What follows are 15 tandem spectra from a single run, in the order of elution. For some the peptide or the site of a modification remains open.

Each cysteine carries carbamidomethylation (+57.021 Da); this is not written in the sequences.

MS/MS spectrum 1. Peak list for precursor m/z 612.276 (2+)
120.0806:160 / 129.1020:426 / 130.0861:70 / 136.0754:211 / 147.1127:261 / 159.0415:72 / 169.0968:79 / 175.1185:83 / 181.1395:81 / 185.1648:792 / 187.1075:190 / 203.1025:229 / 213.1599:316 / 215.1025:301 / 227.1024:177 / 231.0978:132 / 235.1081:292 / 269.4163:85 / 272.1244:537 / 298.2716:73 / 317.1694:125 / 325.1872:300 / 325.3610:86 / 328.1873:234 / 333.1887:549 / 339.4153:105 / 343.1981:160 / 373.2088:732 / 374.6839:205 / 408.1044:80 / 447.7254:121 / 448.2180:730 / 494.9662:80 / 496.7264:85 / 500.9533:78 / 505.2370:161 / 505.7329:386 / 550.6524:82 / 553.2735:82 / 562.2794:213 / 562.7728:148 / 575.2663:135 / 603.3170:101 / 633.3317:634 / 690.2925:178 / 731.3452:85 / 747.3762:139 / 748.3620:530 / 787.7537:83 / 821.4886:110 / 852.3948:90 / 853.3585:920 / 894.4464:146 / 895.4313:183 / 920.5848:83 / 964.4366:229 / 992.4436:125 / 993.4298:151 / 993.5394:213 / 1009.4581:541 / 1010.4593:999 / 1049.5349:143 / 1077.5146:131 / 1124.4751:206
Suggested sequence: VDGVYDSDPEK
P(correct): 0.99
Share of listed intensity explained: 30%
Precursor neutral mass: 1222.537 Da
What each peak is:
y1-H2O+	129.1020
y1-NH3+	130.0861
immonium Y	136.0754
y1+	147.1127
a2+	187.1075
b2+	215.1025
b3+	272.1244
y3+	373.2088
y5+	575.2663
y6+	690.2925
y7+	853.3585
y9+	1009.4581
y10+	1124.4751
Probably co-isolated: TEGDERLYIK/2 at m/z 612.32, with b2+ 231.0978, y6+ 821.4886, b8+ 964.4366, y8+ 993.5394, b9+ 1077.5146

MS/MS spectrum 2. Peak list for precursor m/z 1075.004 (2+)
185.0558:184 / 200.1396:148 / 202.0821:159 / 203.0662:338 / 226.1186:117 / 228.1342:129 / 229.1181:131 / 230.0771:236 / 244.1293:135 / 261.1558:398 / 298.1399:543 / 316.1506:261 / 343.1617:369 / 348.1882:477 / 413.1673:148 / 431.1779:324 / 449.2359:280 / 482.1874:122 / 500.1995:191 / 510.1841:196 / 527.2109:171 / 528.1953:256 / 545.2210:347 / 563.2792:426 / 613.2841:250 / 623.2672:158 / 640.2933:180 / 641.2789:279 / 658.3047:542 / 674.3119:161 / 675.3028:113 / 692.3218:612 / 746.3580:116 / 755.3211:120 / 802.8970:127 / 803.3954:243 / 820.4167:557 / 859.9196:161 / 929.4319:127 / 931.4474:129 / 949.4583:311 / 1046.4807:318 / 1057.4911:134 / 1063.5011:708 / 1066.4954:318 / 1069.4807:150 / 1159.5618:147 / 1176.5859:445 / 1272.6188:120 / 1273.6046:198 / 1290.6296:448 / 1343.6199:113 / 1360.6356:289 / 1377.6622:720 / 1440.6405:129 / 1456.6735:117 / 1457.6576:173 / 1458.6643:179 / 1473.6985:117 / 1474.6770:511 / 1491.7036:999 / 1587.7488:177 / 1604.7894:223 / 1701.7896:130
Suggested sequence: DSLDNLNSNLNEKENTSNK
P(correct): 0.99
Share of listed intensity explained: 87%
Precursor neutral mass: 2147.993 Da
What each peak is:
b2-H2O+	185.0558
internal-NL-CO	200.1396
internal-NS	202.0821
b2+	203.0662
internal-NL	228.1342
internal-LD	229.1181
internal-DN	230.0771
y2-NH3+	244.1293
y2+	261.1558
b3-H2O+	298.1399
b3+	316.1506
internal-LDN	343.1617
y3+	348.1882
b4-H2O+	413.1673
b4+	431.1779
y4+	449.2359
b5-H2O+	527.2109
b5-NH3+	528.1953
b5+	545.2210
y5+	563.2792
b6-H2O+	640.2933
b6-NH3+	641.2789
b6+	658.3047
y6-H2O+	674.3119
y6+	692.3218
y13++	746.3580
b7-NH3+	755.3211
y14++	802.8970
y7-NH3+	803.3954
y7+	820.4167
y15++	859.9196
y8-H2O+	931.4474
y8+	949.4583
y9-NH3+	1046.4807
y9+	1063.5011
p-NH3++	1066.4954
b10-NH3+	1069.4807
y10-NH3+	1159.5618
y10+	1176.5859
y11-H2O+	1272.6188
y11-NH3+	1273.6046
y11+	1290.6296
y12-NH3+	1360.6356
y12+	1377.6622
y13-H2O+	1473.6985
y13-NH3+	1474.6770
y13+	1491.7036
y14-NH3+	1587.7488
y14+	1604.7894

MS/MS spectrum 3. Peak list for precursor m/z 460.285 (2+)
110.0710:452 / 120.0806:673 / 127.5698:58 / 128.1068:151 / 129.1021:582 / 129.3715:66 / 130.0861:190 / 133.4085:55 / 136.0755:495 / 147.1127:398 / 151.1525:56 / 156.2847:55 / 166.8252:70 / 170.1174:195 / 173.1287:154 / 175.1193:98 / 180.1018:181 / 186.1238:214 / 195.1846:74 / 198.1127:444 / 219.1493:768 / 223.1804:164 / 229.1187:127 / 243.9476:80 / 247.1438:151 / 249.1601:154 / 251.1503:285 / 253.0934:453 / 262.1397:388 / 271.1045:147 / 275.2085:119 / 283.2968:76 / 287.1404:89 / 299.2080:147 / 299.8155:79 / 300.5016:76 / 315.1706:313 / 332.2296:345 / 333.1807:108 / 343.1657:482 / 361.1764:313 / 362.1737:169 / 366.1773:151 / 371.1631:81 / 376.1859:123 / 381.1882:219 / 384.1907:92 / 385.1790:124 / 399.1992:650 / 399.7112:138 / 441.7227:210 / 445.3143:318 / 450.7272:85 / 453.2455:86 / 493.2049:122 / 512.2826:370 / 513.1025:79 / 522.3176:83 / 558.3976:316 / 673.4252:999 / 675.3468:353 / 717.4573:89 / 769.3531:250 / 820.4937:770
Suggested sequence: VFDILGKK
P(correct): 0.95
Share of listed intensity explained: 39%
Precursor neutral mass: 918.555 Da
What each peak is:
immonium F	120.0806
y1-H2O+	129.1021
y1-NH3+	130.0861
y1+	147.1127
a2+	219.1493
b2+	247.1438
y2+	275.2085
internal-LGK	299.2080
y3+	332.2296
b3+	362.1737
internal-FDI	376.1859
y4+	445.3143
y5+	558.3976
y6+	673.4252
y7+	820.4937

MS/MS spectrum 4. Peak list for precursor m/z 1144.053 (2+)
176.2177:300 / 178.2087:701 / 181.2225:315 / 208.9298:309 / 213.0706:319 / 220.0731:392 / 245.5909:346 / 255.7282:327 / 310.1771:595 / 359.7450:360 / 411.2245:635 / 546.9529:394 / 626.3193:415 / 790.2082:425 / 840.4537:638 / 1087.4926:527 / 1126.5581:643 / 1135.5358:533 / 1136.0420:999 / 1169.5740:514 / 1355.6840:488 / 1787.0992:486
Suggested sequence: IDSGNKGFNHVYDLTNTTYK
P(correct): 0.90
Share of listed intensity explained: 41%
Precursor neutral mass: 2286.091 Da
What each peak is:
y2+	310.1771
y3+	411.2245
y5+	626.3193
y7+	840.4537
p-NH3++	1135.5358
p-NH3++ M+1	1136.0420
b11+	1169.5740

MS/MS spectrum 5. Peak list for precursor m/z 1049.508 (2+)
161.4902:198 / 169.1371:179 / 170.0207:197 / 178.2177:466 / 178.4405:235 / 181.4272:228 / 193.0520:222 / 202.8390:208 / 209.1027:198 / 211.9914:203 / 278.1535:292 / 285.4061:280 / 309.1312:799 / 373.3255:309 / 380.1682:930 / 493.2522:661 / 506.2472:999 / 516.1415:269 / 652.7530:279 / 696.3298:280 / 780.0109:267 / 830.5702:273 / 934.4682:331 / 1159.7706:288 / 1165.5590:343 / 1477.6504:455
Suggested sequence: NGHALKPTDPDFDIAPMMK
P(correct): 0.90
Share of listed intensity explained: 45%
Precursor neutral mass: 2097.001 Da
What each peak is:
internal-HA	209.1027
y2+	278.1535
b3+	309.1312
b4+	380.1682
b5+	493.2522
y4+	506.2472
b9+	934.4682

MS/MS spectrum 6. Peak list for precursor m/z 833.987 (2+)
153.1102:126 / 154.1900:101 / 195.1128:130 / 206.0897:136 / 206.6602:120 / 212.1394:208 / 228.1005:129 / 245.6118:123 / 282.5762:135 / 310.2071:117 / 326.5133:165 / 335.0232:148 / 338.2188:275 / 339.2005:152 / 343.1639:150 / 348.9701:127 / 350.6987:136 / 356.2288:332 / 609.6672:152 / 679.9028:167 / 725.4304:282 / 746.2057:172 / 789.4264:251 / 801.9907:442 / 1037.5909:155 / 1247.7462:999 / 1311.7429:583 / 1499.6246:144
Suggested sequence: KVQPLVNVPVSLAM(ox)R
P(correct): 0.60
Precursor neutral mass: 1665.959 Da
What each peak is:
b3-H2O+	338.2188
b3-NH3+	339.2005
b3+	356.2288
y7-CH4SO+	725.4304
y7+	789.4264
p-CH4SO++	801.9907
y12-CH4SO+	1247.7462
y12+	1311.7429

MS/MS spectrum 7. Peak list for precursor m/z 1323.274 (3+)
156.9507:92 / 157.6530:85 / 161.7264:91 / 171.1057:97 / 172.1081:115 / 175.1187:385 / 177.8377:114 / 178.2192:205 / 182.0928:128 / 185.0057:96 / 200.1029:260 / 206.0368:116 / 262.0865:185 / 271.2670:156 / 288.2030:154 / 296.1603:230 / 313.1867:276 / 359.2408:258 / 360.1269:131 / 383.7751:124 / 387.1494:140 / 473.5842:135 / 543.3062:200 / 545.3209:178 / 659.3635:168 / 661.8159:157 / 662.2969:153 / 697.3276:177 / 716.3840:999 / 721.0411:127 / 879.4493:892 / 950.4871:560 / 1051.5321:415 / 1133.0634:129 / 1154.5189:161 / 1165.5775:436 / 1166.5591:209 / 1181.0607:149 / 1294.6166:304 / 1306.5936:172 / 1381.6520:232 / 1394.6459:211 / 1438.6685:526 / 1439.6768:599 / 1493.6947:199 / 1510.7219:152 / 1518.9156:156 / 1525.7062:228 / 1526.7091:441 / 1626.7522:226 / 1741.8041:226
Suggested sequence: QALQNSTTGSHNTAVGEEALAM(ox)NTSGSENTAYGNWALR
P(correct): 0.90
Share of listed intensity explained: 69%
Precursor neutral mass: 3966.800 Da
What each peak is:
a2+	172.1081
y1+	175.1187
b2-H2O+	182.0928
b2+	200.1029
internal-M(ox)N	262.0865
y2+	288.2030
b3-NH3+	296.1603
b3+	313.1867
y3+	359.2408
internal-GEEA	387.1494
y4+	545.3209
y5+	659.3635
b13-NH3++	662.2969
b14-H2O++	697.3276
y6+	716.3840
y7+	879.4493
y8+	950.4871
y9+	1051.5321
y10+	1165.5775
y11+	1294.6166
y12+	1381.6520
y13+	1438.6685
y13+ M+1	1439.6768
b15-NH3+	1493.6947
b15+	1510.7219
y14+	1525.7062
y15+	1626.7522

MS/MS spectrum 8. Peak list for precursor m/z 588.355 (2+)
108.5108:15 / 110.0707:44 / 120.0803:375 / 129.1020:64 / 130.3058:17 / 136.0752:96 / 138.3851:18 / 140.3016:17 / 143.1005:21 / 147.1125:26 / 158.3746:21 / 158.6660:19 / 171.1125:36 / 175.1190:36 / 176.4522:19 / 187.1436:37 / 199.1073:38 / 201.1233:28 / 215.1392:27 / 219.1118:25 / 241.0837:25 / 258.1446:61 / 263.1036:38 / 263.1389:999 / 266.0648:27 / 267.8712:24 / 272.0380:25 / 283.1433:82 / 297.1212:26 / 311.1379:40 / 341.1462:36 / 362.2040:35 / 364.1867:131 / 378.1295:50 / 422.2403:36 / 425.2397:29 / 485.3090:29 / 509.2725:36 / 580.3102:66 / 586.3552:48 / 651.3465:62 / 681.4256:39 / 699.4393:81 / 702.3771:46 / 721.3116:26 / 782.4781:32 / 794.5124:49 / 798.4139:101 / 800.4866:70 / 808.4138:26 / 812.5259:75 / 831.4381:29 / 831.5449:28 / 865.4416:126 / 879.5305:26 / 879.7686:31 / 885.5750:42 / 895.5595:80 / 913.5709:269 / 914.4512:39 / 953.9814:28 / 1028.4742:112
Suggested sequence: YVIKSDLPIK
P(correct): 0.90
Share of listed intensity explained: 39%
Precursor neutral mass: 1174.695 Da
What each peak is:
y1-H2O+	129.1020
immonium Y	136.0752
y1+	147.1125
b2+	263.1389
y7-H2O+	782.4781
y7+	800.4866
y8-H2O+	895.5595
y8+	913.5709
Probably co-isolated: FNDFAASFQK/2 at m/z 587.78, with y3+ 422.2403, y4+ 509.2725, y5+ 580.3102, y6+ 651.3465, y7+ 798.4139

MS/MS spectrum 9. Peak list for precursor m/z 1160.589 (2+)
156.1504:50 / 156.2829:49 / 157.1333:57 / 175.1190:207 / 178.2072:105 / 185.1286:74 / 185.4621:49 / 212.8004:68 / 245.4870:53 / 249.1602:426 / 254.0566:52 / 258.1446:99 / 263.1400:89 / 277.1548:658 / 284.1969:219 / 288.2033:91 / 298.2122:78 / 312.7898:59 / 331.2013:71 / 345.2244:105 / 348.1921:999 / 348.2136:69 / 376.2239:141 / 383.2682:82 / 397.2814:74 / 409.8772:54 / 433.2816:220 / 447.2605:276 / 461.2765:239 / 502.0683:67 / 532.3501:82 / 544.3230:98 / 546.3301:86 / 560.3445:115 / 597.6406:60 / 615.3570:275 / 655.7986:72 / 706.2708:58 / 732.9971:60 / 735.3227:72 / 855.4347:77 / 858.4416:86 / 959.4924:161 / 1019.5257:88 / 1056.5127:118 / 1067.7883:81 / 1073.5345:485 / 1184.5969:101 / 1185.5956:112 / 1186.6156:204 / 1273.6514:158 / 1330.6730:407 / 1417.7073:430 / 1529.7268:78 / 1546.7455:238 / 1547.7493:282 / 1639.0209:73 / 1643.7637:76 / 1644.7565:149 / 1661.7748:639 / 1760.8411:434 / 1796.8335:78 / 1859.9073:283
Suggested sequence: YIAIVVDESGSINTNEAQQIR
P(correct): 0.99
Share of listed intensity explained: 78%
Precursor neutral mass: 2319.163 Da
What each peak is:
internal-IA-CO	157.1333
y1+	175.1190
internal-IA	185.1286
a2+	249.1602
internal-GSI	258.1446
b2+	277.1548
internal-AIV	284.1969
y2+	288.2033
internal-IAI	298.2122
b3+	348.1921
internal-AIVV	383.2682
internal-IAIV	397.2814
a4+	433.2816
b4+	461.2765
a5+	532.3501
y4+	544.3230
b5+	560.3445
y5+	615.3570
y7+	858.4416
y8+	959.4924
y9-NH3+	1056.5127
y9+	1073.5345
y10+	1186.6156
y11+	1273.6514
y12+	1330.6730
y13+	1417.7073
y14-NH3+	1529.7268
y14+	1546.7455
y14+ M+1	1547.7493
y15-H2O+	1643.7637
y15-NH3+	1644.7565
y15+	1661.7748
y16+	1760.8411
y17+	1859.9073

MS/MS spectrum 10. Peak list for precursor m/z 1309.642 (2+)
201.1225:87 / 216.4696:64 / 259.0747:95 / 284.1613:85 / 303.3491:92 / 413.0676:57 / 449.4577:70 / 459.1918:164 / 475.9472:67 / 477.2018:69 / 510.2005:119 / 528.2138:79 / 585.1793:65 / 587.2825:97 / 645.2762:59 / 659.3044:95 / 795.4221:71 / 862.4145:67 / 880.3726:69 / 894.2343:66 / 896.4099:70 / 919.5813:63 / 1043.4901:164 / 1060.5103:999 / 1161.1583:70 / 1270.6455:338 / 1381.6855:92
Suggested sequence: EM(ox)VTSLLNTSQQPIPTQFNYYK
P(correct): 0.60
Precursor neutral mass: 2617.269 Da
What each peak is:
internal-VT	201.1225
b2-H2O+	259.0747
b4-H2O+	459.1918
b4+	477.2018
y4+	587.2825
b6-H2O+	659.3044
y6+	862.4145
y8-NH3+	1043.4901
y8+	1060.5103
y10+	1270.6455
y11-NH3+	1381.6855

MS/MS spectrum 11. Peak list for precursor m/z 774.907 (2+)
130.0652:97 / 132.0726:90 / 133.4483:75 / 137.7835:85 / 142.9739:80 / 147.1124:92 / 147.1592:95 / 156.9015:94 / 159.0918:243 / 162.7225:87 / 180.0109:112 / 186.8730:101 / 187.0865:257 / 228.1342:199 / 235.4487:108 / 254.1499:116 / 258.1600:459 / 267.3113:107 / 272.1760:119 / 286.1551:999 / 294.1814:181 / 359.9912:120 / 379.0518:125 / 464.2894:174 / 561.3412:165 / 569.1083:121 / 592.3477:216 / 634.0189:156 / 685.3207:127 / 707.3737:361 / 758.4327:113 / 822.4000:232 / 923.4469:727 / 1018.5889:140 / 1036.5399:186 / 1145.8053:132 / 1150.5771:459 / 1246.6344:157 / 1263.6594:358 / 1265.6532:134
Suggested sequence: VWLNPDRMRAYK
P(correct): 0.90
Share of listed intensity explained: 37%
Precursor neutral mass: 1547.799 Da
What each peak is:
y1+	147.1124
immonium W	159.0918
a2+	258.1600
b2+	286.1551
y8+	1036.5399
y9+	1150.5771
y10-NH3+	1246.6344
y10+	1263.6594

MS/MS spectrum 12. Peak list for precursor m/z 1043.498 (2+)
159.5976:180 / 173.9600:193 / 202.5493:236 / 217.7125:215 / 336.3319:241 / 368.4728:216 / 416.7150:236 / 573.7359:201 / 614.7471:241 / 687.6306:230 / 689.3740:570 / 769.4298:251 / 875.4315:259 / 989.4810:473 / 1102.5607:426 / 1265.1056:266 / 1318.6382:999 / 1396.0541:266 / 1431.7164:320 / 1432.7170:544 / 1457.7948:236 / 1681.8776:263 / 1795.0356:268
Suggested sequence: EYQSFLSELNADNTLWR
P(correct): 0.90
Share of listed intensity explained: 49%
Precursor neutral mass: 2084.981 Da
What each peak is:
y5+	689.3740
y7+	875.4315
y8+	989.4810
y9+	1102.5607
y11+	1318.6382
y12+	1431.7164
y12+ M+1	1432.7170

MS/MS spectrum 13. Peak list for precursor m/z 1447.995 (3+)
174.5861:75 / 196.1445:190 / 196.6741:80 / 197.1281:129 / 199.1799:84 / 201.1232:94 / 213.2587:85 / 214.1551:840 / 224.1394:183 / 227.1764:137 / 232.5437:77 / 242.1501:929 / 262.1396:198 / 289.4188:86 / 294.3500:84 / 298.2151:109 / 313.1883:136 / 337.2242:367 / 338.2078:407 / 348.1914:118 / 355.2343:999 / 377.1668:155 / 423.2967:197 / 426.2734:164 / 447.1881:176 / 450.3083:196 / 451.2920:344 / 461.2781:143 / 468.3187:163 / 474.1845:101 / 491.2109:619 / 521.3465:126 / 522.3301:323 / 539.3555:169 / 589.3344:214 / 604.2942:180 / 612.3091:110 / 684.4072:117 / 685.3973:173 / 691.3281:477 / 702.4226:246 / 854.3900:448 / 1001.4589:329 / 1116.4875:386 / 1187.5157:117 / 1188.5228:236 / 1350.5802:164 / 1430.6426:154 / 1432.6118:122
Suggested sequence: QILIAYITGATNGWDHNYDALTM(ox)DSNPYADFYSINDDK
P(correct): 0.90
Share of listed intensity explained: 82%
Precursor neutral mass: 4340.963 Da
What each peak is:
internal-IL-CO	199.1799
internal-SI	201.1232
a2+	214.1551
b2-H2O+	224.1394
internal-IL	227.1764
b2+	242.1501
y2+	262.1396
internal-LIA	298.2151
b3-H2O+	337.2242
b3-NH3+	338.2078
internal-IAY	348.1914
b3+	355.2343
y3+	377.1668
internal-PYAD	447.1881
b4-H2O+	450.3083
b4-NH3+	451.2920
internal-LIAY	461.2781
b4+	468.3187
y4-NH3+	474.1845
y4+	491.2109
b5-H2O+	521.3465
b5-NH3+	522.3301
b5+	539.3555
y5+	604.2942
b6-H2O+	684.4072
b6-NH3+	685.3973
y6+	691.3281
b6+	702.4226
y7+	854.3900
y8+	1001.4589
y9+	1116.4875
y10+	1187.5157
y11+	1350.5802

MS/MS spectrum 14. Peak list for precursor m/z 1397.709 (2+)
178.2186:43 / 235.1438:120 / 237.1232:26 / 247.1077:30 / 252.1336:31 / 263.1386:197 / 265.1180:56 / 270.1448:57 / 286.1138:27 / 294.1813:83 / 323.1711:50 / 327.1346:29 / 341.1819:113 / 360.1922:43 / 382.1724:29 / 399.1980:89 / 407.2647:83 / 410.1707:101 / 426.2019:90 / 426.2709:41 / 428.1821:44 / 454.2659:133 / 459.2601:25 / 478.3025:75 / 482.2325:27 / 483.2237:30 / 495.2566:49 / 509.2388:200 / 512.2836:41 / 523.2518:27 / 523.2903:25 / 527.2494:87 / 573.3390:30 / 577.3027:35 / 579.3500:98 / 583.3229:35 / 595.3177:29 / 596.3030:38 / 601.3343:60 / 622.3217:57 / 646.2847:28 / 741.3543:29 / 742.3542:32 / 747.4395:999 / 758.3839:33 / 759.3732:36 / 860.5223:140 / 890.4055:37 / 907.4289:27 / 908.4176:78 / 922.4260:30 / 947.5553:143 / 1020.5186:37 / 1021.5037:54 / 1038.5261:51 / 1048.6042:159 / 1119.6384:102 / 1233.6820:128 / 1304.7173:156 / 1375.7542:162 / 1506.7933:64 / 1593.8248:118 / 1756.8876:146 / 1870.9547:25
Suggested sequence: VYYTIGNNIYSMAANATSLPATALFK
P(correct): 0.99
Share of listed intensity explained: 84%
Precursor neutral mass: 2793.403 Da
What each peak is:
a2+	235.1438
internal-YT-CO	237.1232
internal-YT-H2O	247.1077
internal-PAT-H2O	252.1336
b2+	263.1386
internal-YT	265.1180
internal-PAT	270.1448
internal-GNN	286.1138
y2+	294.1813
internal-YY	327.1346
internal-PATA	341.1819
internal-IGNN	399.1980
y3+	407.2647
internal-YYT-H2O	410.1707
b3+	426.2019
internal-YYT	428.1821
internal-PATAL	454.2659
y4+	478.3025
b4-H2O+	509.2388
b4+	527.2494
y5+	579.3500
internal-PATALF	601.3343
b5-H2O+	622.3217
y7+	747.4395
y8+	860.5223
b8-H2O+	907.4289
b8-NH3+	908.4176
y9+	947.5553
b9-H2O+	1020.5186
b9-NH3+	1021.5037
b9+	1038.5261
y10+	1048.6042
y11+	1119.6384
y12+	1233.6820
y13+	1304.7173
y14+	1375.7542
y15+	1506.7933
y16+	1593.8248
y17+	1756.8876

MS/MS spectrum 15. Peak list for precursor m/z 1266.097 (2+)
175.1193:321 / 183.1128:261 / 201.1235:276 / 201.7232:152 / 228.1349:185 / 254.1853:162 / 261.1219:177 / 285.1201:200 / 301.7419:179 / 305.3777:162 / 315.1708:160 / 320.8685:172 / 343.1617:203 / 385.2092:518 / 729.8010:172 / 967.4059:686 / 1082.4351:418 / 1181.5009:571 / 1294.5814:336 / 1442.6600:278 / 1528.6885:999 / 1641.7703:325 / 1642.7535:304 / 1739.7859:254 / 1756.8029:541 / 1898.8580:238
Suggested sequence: IGVDINYDISFIVDNACGQFDR
P(correct): 0.90
Share of listed intensity explained: 71%
Precursor neutral mass: 2530.179 Da
What each peak is:
y1+	175.1193
internal-IS-H2O	183.1128
internal-IS	201.1235
internal-IN	228.1349
internal-DIN	343.1617
b4+	385.2092
y8+	967.4059
y9+	1082.4351
y10+	1181.5009
y11+	1294.5814
y13+	1528.6885
y14+	1641.7703
y15-NH3+	1739.7859
y15+	1756.8029

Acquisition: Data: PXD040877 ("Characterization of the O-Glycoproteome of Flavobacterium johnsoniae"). Sample origin: Flavobacterium johnsoniae UW101. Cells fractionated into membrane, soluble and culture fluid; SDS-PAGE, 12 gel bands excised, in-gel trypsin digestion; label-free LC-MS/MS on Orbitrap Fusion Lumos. Experimental condition: strain: UW101; extract: SDS-PAGE gel bands, trypsin digest. The digestion used trypsin. Instrument = Orbitrap Fusion Lumos.